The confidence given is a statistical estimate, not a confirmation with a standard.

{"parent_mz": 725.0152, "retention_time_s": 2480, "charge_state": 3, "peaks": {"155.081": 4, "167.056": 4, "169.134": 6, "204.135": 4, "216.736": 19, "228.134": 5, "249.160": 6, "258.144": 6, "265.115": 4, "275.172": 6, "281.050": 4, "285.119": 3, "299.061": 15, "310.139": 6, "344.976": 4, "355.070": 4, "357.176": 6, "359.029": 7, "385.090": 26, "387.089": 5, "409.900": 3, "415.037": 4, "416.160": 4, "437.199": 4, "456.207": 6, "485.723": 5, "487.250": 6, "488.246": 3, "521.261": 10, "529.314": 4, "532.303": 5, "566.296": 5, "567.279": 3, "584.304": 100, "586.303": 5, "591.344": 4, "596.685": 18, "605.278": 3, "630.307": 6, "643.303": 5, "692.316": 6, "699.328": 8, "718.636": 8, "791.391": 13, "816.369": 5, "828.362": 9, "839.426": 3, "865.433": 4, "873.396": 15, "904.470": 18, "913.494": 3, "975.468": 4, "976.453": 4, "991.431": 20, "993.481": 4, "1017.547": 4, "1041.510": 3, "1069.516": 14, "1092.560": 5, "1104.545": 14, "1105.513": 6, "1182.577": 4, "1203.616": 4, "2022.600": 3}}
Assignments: y2 275.17 | y4 487.25 | y5 584.30 | y6 699.33 | y7 828.36 | y8 991.43 | b6 630.31 | b8 816.37 | b9 873.40 | b9^2 437.20 | b10^2 485.72 | b11 1069.52 | b12 1182.58 | y2-NH3 258.14 | y5-H2O 566.30 | y5-NH3 567.28 | a11 1041.51 | internal GP 155.08 | internal DPP 310.14
Putative peptide: TEKEAAGEGPVLYEDPPDQK
Estimated probability: 99%
Elemental formula: C94H145N23O36; Precursor error: +0.7 ppm; Explained intensity: 43%; Bonds covered: 11 of 19; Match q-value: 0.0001; Organism: Mus musculus; Measured neutral mass: 2172.024 Da; Residues whose order the peaks leave open: T1-A6, G7-E8, P17-D18, Q19-K20

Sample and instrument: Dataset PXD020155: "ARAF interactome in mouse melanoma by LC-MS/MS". Origin (species): Mus musculus. Recorded for this sample: strain: NRAS-mutated mouse melanoma cells; material: cultured melanoma cells; medium: HAM F-12 with 10% fetal bovine serum; extract: anti-ARAF immunoprecipitation, on-bead tryptic digest. Digestion was done with trypsin. The instrument in this experiment was Q Exactive HF-X; ions were fragmented by HCD.